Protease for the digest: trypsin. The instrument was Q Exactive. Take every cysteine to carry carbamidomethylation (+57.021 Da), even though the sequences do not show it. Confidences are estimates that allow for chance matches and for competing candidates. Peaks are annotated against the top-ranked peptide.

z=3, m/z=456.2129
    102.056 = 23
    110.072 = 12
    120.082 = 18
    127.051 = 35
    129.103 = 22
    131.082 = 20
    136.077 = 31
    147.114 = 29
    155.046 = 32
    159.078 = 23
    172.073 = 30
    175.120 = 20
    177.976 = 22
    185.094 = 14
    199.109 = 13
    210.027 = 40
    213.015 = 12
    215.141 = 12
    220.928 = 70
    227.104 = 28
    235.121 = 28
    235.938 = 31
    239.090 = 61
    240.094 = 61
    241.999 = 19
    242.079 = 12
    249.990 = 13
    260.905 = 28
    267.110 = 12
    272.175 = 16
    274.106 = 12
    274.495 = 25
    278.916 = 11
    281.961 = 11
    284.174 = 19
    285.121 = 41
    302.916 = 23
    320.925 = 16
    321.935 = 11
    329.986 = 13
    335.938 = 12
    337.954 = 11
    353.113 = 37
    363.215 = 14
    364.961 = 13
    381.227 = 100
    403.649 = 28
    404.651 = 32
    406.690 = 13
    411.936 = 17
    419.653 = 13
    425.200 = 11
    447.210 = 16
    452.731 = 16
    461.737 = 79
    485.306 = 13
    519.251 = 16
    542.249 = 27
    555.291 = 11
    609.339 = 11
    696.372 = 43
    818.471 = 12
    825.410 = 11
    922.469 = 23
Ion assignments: 102.056: immonium E, 110.072: immonium H, 129.103: y1-18, 147.114: y1, 155.046: b2-17, 172.073: b2, 242.079: b3-17, 274.106: int. SAD, 284.174: y2, 363.215: y3-18, 381.227: y3, 452.731: y8-18(2+), 461.737: y8(2+), 519.251: y9(2+), 542.249: int. PESLD, 609.339: y5, 696.372: y6, 825.410: y7, 922.469: y8
Suggested sequence: GNSADPESLDPHK (confidence 99%)
PTMs: none; Precursor error: +0.6 ppm; Share of listed intensity explained: 34%; Cleavages seen: 9 of 12; Precursor neutral mass: 1365.617 Da